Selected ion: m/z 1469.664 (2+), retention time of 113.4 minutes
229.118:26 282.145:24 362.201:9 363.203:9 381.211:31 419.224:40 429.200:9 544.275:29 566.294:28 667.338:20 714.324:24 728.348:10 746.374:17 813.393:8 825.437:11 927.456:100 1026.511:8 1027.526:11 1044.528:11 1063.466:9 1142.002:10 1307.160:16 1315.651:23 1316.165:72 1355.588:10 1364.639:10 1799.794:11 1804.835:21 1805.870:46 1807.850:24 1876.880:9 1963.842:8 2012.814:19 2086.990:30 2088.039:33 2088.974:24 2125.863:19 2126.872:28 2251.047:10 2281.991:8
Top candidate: VEAEDLGVYYC[Carbamidomethyl]FQGSH[Carbamidomethyl]VPYTFGGGTK (0.40)
Observed mass: 2937.313 Da
Annotation: 362.20 -> y4, 419.22 -> y5 +G, 566.29 -> y6 +F, 667.34 -> y7 +T, 927.46 -> y9 +PY, 1026.51 -> y10 +V, 1364.64 -> y13 +GSH[Carbamidomethyl], 1799.79 -> y16 +C[Carbamidomethyl]FQ, 1063.47 -> y18(2+) +YY, 2281.99 -> y20 +GV, 1355.59 -> y24(2+), 229.12 -> b2 +VE, 429.20 -> b4 +AE, 714.32 -> b7 +DLG, 813.39 -> b8 +V, 282.15 -> b3-H2O

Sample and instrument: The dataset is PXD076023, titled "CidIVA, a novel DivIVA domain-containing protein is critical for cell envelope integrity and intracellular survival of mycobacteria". The study examines the function of DivIVA-domain proteins of Mycobacterium smegmatis, here the interaction partners of Msm5083 in lipid biogenesis. Anti-FLAG immunoprecipitates from a strain expressing 3XFLAG-tagged Msm5083 and from a control strain carrying the empty 3XFLAG vector, both grown 12 h, were compared in four biological replicates each. The sample: organism: Mycobacterium smegmatis; material: cell lysate immunoprecipitate; treatment: anti-FLAG pull-down; time: 12 h growth. Proteins were cut into peptides with trypsin. The measurements used orbitrap as the mass spectrometer and HCD for fragmentation.